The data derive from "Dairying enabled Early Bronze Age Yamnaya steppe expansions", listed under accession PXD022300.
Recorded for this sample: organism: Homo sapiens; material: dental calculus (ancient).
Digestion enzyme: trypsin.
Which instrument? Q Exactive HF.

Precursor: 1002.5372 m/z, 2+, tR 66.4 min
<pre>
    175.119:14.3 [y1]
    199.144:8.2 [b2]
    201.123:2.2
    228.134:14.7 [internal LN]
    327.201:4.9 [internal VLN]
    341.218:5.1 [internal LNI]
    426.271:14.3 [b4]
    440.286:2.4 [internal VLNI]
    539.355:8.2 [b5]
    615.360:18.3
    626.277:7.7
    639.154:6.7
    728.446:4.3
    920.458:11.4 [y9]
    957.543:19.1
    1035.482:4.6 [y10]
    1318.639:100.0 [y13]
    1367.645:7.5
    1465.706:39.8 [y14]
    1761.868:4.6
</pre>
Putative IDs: {"VVLNIFPSVDTGVC(cam)AASVR": "strong, 90%"}
Mass error: +4.4 ppm | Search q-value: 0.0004 | Observed mass: 2003.060 Da | Stretches of unproven order: L3-N4, P7-V9, T11-V18